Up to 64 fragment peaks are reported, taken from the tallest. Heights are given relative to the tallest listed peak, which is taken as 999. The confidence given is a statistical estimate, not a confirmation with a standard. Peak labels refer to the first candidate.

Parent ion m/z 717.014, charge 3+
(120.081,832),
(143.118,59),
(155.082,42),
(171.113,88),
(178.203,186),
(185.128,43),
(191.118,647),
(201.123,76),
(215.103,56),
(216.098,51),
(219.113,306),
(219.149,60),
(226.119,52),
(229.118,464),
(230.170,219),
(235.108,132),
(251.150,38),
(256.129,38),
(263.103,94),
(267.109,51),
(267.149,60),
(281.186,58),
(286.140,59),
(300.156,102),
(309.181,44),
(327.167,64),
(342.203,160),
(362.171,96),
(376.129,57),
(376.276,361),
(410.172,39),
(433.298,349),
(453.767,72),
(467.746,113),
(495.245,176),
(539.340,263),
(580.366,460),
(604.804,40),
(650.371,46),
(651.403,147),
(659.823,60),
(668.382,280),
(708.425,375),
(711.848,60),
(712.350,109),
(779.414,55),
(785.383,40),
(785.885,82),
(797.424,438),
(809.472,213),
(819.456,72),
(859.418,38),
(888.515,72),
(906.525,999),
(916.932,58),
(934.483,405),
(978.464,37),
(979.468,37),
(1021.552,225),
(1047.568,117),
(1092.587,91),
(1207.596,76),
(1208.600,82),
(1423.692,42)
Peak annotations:
imm. F: 120.081
a(2): 191.118
b(2): 219.113
cleaved tag: 230.170
int. FVD: 362.171
int. SQC[Carbamidomethyl]: 376.129
y(1): 376.276
int. DFF: 410.172
y(5)++: 467.746
y(2): 539.340
y(3)-H2O: 650.371
y(8)-NH3++: 659.823
y(3): 668.382
y(9)++: 711.848
y(4)-H2O: 779.414
y(10)++: 785.383
y(4): 797.424
y(5): 934.483
y(6): 1047.568
y(7): 1207.596
y(7) isotope: 1208.600
First choice: AFVDFFSQC[Carbamidomethyl]LHEEYK[TMT6plex]
Confidence: 99%
Chemical formula: C97[13C]4H142N21[15N]O28S; Intensity explained: 44%; Taxon: Mus musculus; Neutral mass: 2148.020 Da; Order not fixed by the main ion series: A1-F2, V3-F5, S7-Q8

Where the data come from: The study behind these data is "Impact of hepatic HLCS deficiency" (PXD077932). The sample under study is from Mus musculus. Conditions of this sample: run type: fraction series; material: liver; genotype: Hlcs floxed; time: 24 h fasted; tmt mix: eGFP-injected control and iCre-injected Hlcs liver knockout; fraction: 3. Digestion protease: trypsin. Peptides were fragmented with HCD and the spectra were recorded on Orbitrap Fusion Lumos.